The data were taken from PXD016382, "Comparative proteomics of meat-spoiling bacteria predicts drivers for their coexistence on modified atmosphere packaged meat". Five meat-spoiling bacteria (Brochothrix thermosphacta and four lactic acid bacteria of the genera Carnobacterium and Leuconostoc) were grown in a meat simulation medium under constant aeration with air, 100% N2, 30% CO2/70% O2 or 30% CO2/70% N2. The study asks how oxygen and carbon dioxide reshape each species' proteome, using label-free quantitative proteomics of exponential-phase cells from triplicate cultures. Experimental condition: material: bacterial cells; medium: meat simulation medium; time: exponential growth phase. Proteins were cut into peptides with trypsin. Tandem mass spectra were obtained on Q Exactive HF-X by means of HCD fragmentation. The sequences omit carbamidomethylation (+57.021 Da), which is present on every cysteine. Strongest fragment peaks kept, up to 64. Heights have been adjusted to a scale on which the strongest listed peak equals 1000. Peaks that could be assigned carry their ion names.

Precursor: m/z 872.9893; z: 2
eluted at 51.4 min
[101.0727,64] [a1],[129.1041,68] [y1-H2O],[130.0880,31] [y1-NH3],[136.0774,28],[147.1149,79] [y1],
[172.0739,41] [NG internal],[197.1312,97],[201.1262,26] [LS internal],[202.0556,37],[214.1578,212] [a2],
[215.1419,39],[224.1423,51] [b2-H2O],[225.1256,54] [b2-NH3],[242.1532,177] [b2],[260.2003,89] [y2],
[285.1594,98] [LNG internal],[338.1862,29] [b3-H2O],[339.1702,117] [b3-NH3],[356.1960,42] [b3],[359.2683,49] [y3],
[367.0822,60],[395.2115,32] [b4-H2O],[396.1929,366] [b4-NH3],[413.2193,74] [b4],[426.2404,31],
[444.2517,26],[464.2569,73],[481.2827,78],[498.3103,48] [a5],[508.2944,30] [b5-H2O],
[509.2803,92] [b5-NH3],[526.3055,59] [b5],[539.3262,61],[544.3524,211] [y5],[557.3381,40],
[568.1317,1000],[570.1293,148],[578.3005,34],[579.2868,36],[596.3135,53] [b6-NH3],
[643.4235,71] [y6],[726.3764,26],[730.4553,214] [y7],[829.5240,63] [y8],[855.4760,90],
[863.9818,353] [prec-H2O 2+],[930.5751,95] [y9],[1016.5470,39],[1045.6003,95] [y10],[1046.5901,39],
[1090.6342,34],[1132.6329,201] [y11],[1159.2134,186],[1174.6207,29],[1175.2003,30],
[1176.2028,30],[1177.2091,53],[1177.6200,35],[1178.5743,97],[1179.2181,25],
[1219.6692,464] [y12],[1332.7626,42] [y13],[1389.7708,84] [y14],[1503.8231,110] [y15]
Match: QLNGLSSDTVSVGQVLK
Chance of being right: 0.99
Next best: -
Formula: C74H129N21O27; Calculated mass: 1743.9367 Da; Matched intensity: 61%; Cleavages seen: 14 of 16; Protein: LysM peptidoglycan-binding domain-containing protein (RAK27_17495, A0AAW9KE95); Organism: Carnobacterium maltaromaticum; Measured neutral mass: 1743.964 Da; Order not fixed by the main ion series: Q1-L2, G13-Q14